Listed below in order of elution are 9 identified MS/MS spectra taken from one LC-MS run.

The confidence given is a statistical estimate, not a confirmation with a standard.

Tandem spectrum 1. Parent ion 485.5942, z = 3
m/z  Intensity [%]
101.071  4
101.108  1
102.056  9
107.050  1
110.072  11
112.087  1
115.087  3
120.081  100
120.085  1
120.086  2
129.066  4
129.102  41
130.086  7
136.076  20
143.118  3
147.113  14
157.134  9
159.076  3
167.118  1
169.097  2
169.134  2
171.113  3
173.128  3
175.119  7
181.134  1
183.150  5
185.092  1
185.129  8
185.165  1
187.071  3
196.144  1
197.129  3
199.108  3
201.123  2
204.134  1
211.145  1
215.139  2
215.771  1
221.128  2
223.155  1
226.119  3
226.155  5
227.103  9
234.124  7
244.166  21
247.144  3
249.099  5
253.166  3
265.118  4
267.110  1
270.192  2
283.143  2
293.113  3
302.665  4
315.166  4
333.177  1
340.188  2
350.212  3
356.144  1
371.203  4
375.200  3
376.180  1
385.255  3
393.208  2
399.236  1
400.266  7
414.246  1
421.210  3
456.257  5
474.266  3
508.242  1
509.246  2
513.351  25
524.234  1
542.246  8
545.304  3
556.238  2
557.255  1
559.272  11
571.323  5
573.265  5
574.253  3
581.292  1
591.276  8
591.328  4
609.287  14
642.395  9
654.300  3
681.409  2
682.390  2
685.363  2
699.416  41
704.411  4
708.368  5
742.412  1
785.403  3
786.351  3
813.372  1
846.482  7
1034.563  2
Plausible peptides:
1. KYESTFGEIRPK, probability 0.99
Elemental formula: C66H103N17O20
Bonds covered: 9 of 11
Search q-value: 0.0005
Measured neutral mass: 1453.761 Da
Peaks accounted for:
| m/z | ion |
|---|---|
| 101.11 | a1 |
| 102.06 | Imm-E |
| 112.09 | Imm-R-NH3 |
| 120.08 | Imm-F |
| 129.10 | y1-H2O |
| 130.09 | y1-NH3 |
| 136.08 | Imm-Y |
| 147.11 | y1 |
| 159.08 | internal-GE-CO |
| 187.07 | internal-GE |
| 226.16 | y2-H2O |
| 244.17 | y2 |
| 265.12 | internal-YE-CO |
| 270.19 | internal-IR |
| 293.11 | internal-YE |
| 350.21 | y6++ |
| 399.24 | internal-EIR |
| 400.27 | y3 |
| 421.21 | b3 |
| 456.26 | internal-GEIR |
| 474.27 | y8++ |
| 508.24 | b4 |
| 513.35 | y4 |
| 581.29 | a5 |
| 591.28 | b5-H2O |
| 609.29 | b5 |
| 642.40 | y5 |
| 681.41 | y6-H2O |
| 682.39 | y6-NH3 |
| 699.42 | y6 |
| 813.37 | b7 |
| 846.48 | y7 |
| 1034.56 | y9 |

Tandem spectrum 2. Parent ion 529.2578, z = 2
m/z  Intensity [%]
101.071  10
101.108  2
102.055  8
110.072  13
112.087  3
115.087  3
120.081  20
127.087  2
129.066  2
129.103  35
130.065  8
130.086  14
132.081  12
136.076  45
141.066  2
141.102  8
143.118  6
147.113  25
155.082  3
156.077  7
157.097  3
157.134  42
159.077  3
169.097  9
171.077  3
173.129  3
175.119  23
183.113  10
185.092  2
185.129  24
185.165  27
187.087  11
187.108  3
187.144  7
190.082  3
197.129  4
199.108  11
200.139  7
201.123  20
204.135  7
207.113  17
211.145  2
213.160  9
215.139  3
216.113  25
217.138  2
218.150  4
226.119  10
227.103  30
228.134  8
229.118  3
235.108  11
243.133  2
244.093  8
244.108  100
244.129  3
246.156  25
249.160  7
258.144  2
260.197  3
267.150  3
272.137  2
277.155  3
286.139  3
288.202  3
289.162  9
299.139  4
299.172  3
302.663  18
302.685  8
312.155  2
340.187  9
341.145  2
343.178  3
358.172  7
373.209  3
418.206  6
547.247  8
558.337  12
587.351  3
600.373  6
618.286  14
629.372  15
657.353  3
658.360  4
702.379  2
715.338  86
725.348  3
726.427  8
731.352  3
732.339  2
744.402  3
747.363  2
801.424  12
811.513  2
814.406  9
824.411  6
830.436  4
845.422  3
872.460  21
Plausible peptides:
1. GWVPAEENR, probability 0.99
Elemental formula: C46H68N14O15
Bonds covered: 7 of 8
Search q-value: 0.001
Measured neutral mass: 1056.501 Da
Peaks accounted for:
| m/z | ion |
|---|---|
| 102.06 | Imm-E |
| 112.09 | Imm-R-NH3 |
| 175.12 | y1 |
| 216.11 | a2 |
| 244.11 | b2 |
| 272.14 | y2-NH3 |
| 289.16 | y2 |
| 343.18 | b3 |
| 358.17 | y6++ |
| 418.21 | y3 |
| 547.25 | y4 |
| 618.29 | y5 |
| 715.34 | y6 |
| 814.41 | y7 |

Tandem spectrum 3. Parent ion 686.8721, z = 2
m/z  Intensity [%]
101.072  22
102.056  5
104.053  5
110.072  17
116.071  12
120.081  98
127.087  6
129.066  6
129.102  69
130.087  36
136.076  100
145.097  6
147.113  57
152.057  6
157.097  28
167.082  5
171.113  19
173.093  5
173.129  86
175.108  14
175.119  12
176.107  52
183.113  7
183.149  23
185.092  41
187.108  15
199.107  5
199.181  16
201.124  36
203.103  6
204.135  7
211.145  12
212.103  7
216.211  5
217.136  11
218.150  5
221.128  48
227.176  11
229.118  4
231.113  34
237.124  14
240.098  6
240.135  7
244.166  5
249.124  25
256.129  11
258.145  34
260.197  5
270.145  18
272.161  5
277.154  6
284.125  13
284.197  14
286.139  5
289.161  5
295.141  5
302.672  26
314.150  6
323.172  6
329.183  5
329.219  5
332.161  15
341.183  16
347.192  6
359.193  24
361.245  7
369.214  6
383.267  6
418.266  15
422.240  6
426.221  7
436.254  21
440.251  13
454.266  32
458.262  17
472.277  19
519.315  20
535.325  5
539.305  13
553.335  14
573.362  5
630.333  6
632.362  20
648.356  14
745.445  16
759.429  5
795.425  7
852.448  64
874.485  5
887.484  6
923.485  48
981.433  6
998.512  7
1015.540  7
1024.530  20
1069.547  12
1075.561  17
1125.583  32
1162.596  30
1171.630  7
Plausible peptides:
1. LPSSNELAEATIK, probability 0.90
Elemental formula: C59H101N15O22
Bonds covered: 9 of 12
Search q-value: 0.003
Measured neutral mass: 1371.730 Da
Peaks accounted for:
| m/z | ion |
|---|---|
| 102.06 | Imm-E |
| 129.10 | y1-H2O |
| 130.09 | y1-NH3 |
| 147.11 | y1 |
| 183.15 | a2 |
| 211.15 | b2 |
| 260.20 | y2 |
| 361.25 | y3 |
| 630.33 | y12++ |
| 632.36 | y6 |
| 745.45 | y7 |
| 874.49 | y8 |
| 1075.56 | y10 |
| 1162.60 | y11 |

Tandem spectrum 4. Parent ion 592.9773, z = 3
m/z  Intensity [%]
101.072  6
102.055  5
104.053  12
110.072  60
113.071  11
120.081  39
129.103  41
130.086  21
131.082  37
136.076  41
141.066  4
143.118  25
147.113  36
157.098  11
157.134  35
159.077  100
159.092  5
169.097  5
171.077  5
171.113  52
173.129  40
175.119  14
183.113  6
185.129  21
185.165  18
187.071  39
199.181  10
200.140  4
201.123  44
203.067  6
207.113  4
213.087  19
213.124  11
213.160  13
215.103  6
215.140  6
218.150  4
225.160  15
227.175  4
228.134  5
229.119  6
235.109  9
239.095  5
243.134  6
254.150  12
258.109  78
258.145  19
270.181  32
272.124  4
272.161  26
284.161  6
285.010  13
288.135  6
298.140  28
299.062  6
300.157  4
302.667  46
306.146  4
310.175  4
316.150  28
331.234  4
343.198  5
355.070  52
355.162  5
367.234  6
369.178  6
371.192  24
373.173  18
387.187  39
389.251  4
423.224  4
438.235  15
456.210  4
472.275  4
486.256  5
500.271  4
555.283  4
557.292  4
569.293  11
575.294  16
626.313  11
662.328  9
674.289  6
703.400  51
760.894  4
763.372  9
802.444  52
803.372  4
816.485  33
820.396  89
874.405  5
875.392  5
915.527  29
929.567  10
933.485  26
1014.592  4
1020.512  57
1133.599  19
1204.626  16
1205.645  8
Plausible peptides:
1. TGVDSLAISIGTSHGAYK, probability 0.99
Elemental formula: C77H125N21O27
Bonds covered: 14 of 17
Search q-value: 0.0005
Measured neutral mass: 1775.910 Da
Peaks accounted for:
| m/z | ion |
|---|---|
| 110.07 | Imm-H |
| 129.10 | y1-H2O |
| 130.09 | y1-NH3 |
| 131.08 | a2 |
| 136.08 | Imm-Y |
| 141.07 | b2-H2O |
| 147.11 | y1 |
| 159.08 | b2 |
| 254.15 | internal-SLA-H2O |
| 258.15 | b3 |
| 272.12 | internal-GVD |
| 272.16 | internal-SLA |
| 298.14 | internal-DSL-H2O |
| 310.18 | y2 |
| 316.15 | internal-DSL |
| 355.16 | b4-H2O |
| 373.17 | b4 |
| 387.19 | internal-DSLA |
| 438.24 | y4 |
| 555.28 | b6-H2O |
| 575.29 | y5 |
| 626.31 | b7-H2O |
| 662.33 | y6 |
| 763.37 | y7 |
| 803.37 | y8-NH3 |
| 820.40 | y8 |
| 933.49 | y9 |
| 1020.51 | y10 |
| 1133.60 | y11 |
| 1204.63 | y12 |

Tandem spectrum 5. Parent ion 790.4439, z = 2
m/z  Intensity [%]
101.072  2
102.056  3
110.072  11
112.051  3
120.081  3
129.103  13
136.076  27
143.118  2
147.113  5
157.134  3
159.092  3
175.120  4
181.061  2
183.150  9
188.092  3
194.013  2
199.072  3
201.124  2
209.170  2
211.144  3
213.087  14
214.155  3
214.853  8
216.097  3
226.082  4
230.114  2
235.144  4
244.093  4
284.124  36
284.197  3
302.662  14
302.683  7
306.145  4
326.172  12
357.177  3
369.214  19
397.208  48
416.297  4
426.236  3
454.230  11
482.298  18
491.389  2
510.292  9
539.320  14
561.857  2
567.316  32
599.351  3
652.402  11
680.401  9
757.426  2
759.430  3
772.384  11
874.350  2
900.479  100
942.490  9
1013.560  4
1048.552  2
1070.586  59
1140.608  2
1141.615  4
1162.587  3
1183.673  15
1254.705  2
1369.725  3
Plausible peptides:
1. LPDAIGIPEEELRK, probability 0.99
Elemental formula: C70H118N18O23
Bonds covered: 8 of 13
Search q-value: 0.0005
Measured neutral mass: 1578.873 Da
Peaks accounted for:
| m/z | ion |
|---|---|
| 102.06 | Imm-E |
| 129.10 | y1-H2O |
| 147.11 | y1 |
| 183.15 | a2 |
| 211.14 | b2 |
| 213.09 | internal-PD |
| 284.12 | internal-PDA |
| 284.20 | internal-IGI |
| 326.17 | b3 |
| 357.18 | internal-DAIG |
| 369.21 | a4 |
| 397.21 | b4 |
| 416.30 | y3 |
| 454.23 | internal-PDAIG |
| 482.30 | a5 |
| 510.29 | b5 |
| 539.32 | a6 |
| 567.32 | b6 |
| 652.40 | a7 |
| 680.40 | b7 |
| 900.48 | y7 |
| 1013.56 | y8 |
| 1070.59 | y9 |
| 1183.67 | y10 |
| 1254.71 | y11 |
| 1369.73 | y12 |

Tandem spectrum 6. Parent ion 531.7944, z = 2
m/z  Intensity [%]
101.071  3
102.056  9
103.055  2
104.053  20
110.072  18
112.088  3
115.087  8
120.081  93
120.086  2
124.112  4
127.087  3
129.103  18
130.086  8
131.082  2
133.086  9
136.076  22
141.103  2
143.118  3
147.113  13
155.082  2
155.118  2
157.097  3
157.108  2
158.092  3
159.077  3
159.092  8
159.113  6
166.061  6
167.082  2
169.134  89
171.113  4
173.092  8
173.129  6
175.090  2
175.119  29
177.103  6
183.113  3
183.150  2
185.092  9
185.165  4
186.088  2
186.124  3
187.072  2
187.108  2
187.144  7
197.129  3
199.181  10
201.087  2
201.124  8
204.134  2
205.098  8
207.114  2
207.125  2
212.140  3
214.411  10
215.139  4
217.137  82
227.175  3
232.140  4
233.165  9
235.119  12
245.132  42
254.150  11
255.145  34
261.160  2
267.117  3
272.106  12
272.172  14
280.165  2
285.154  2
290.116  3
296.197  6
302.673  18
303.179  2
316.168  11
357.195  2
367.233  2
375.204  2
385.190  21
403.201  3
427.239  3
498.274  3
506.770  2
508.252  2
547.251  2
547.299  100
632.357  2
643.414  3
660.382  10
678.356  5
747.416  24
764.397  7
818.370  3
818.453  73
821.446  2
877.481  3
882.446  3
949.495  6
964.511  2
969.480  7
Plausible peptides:
1. LMASIPFAGR, probability 0.99
Elemental formula: C48H79N13O12S
Bonds covered: 8 of 9
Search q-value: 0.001
Measured neutral mass: 1061.574 Da
Peaks accounted for:
| m/z | ion |
|---|---|
| 104.05 | Imm-M |
| 112.09 | Imm-R-NH3 |
| 120.08 | Imm-F |
| 131.08 | internal-AS-CO |
| 157.11 | y1-H2O |
| 158.09 | y1-NH3 |
| 159.08 | internal-AS |
| 173.13 | internal-SI-CO |
| 175.12 | y1 |
| 183.11 | internal-SI-H2O |
| 201.12 | internal-SI |
| 217.14 | a2 |
| 232.14 | y2 |
| 245.13 | b2 |
| 272.11 | internal-MAS-H2O |
| 290.12 | internal-MAS |
| 303.18 | y3 |
| 316.17 | b3 |
| 375.20 | a4 |
| 385.19 | b4-H2O |
| 403.20 | b4 |
| 498.27 | b5-H2O |
| 547.30 | y5 |
| 660.38 | y6 |
| 747.42 | y7 |
| 818.45 | y8 |
| 949.50 | y9 |

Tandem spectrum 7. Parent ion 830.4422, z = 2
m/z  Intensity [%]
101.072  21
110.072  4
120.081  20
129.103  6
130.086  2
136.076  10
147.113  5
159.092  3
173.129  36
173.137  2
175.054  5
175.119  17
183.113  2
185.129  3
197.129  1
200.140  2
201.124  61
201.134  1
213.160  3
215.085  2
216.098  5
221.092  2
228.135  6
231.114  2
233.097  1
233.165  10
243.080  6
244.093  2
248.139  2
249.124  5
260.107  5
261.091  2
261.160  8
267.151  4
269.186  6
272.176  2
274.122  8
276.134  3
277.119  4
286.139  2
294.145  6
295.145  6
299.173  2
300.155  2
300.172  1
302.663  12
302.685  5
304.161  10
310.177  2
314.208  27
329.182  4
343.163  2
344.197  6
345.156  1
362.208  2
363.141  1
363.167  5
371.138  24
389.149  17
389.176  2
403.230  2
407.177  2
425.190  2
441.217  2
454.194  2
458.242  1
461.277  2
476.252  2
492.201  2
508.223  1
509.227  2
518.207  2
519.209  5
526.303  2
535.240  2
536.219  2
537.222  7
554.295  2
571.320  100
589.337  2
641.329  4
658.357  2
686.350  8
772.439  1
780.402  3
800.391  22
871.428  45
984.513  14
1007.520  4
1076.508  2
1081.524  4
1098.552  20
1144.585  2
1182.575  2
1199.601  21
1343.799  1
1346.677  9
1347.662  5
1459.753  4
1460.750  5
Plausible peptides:
1. TVLFTNLANDPAVER, probability 0.99
Elemental formula: C73H118N20O24
Bonds covered: 12 of 14
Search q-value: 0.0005
Measured neutral mass: 1658.870 Da
Peaks accounted for:
| m/z | ion |
|---|---|
| 120.08 | Imm-F |
| 173.13 | a2 |
| 175.12 | y1 |
| 183.11 | b2-H2O |
| 185.13 | internal-LA |
| 200.14 | internal-NL-CO |
| 201.12 | b2 |
| 213.16 | internal-VL |
| 216.10 | internal-TN |
| 228.14 | internal-NL |
| 231.11 | internal-FT-H2O |
| 233.17 | internal-LF-CO |
| 249.12 | internal-FT |
| 261.16 | internal-LF |
| 299.17 | internal-NLA |
| 300.16 | internal-AVE |
| 304.16 | y2 |
| 314.21 | b3 |
| 329.18 | internal-TNL |
| 344.20 | internal-LFT-H2O |
| 345.16 | internal-FTN-H2O |
| 362.21 | internal-LFT |
| 363.17 | internal-FTN |
| 403.23 | y3 |
| 461.28 | b4 |
| 476.25 | internal-LFTN |
| 554.30 | y5-NH3 |
| 571.32 | y5 |
| 658.36 | b6-H2O |
| 686.35 | y6 |
| 800.39 | y7 |
| 871.43 | y8 |
| 984.51 | y9 |
| 1081.52 | y10-NH3 |
| 1098.55 | y10 |
| 1182.58 | y11-NH3 |
| 1199.60 | y11 |
| 1346.68 | y12 |
| 1459.75 | y13 |
| 1460.75 | y13 M+1 |

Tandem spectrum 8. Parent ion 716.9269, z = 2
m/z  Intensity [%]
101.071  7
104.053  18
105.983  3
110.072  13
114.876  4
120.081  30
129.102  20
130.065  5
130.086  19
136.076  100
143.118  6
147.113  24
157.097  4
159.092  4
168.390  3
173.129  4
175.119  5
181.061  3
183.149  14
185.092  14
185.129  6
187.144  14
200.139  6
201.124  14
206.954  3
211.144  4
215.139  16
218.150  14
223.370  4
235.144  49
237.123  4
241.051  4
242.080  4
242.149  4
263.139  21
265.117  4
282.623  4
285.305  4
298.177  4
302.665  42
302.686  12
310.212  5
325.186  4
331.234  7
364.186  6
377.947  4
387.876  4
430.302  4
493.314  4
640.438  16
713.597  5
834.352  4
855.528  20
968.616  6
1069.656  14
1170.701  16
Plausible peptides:
1. VYTTLTNPLVIAK, probability 0.99
Elemental formula: C67H113N15O19
Bonds covered: 9 of 12
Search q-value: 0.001
Measured neutral mass: 1431.839 Da
Peaks accounted for:
| m/z | ion |
|---|---|
| 129.10 | y1-H2O |
| 130.09 | y1-NH3 |
| 136.08 | Imm-Y |
| 147.11 | y1 |
| 183.15 | internal-PL-CO |
| 185.13 | internal-IA |
| 187.14 | internal-TL-CO |
| 200.14 | y2-H2O |
| 201.12 | y2-NH3 |
| 211.14 | internal-PL |
| 215.14 | internal-TL |
| 218.15 | y2 |
| 235.14 | a2 |
| 237.12 | internal-YT-CO |
| 263.14 | b2 |
| 265.12 | internal-YT |
| 310.21 | internal-PLV |
| 325.19 | internal-NPL |
| 331.23 | y3 |
| 364.19 | b3 |
| 430.30 | y4 |
| 640.44 | y6 |
| 855.53 | y8 |
| 968.62 | y9 |
| 1069.66 | y10 |
| 1170.70 | y11 |

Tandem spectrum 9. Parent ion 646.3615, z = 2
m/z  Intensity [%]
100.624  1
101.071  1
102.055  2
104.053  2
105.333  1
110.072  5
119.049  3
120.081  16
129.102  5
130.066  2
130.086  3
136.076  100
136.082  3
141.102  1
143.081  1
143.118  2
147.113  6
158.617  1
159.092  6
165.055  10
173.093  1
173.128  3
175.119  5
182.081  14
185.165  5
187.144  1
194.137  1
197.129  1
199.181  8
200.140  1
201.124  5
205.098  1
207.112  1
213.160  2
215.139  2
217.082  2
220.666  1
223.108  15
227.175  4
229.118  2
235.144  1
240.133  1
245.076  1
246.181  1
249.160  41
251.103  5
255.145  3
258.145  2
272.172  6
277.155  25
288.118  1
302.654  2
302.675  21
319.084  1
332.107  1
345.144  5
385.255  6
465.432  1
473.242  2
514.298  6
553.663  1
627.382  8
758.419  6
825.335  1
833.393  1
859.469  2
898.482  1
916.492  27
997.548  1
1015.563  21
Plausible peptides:
1. YLVGTMIEIPR, probability 0.99
Elemental formula: C59H98N14O16S
Bonds covered: 9 of 10
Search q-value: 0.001
Measured neutral mass: 1290.708 Da
Peaks accounted for:
| m/z | ion |
|---|---|
| 102.06 | Imm-E |
| 104.05 | Imm-M |
| 136.08 | Imm-Y |
| 175.12 | y1 |
| 185.17 | internal-LV-CO |
| 213.16 | internal-LV |
| 240.13 | internal-VGT-H2O |
| 249.16 | a2 |
| 255.15 | y2-NH3 |
| 258.15 | internal-VGT |
| 272.17 | y2 |
| 277.16 | b2 |
| 385.26 | y3 |
| 514.30 | y4 |
| 627.38 | y5 |
| 758.42 | y6 |
| 859.47 | y7 |
| 898.48 | y8-H2O |
| 916.49 | y8 |
| 997.55 | y9-H2O |
| 1015.56 | y9 |

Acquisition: Methodological study of metaproteomics on mouse faeces, assessing sample preparation (with or without low speed centrifugation to remove debris) and data analysis strategies such as metagenome-derived versus single-organism databases and one- versus two-step searches. Metaproteome results are compared with metagenome taxonomy and function. Sample conditions: organism: mouse gut metagenome; material: faeces. Proteins were digested with trypsin. Acquired on Q Exactive HF with HCD.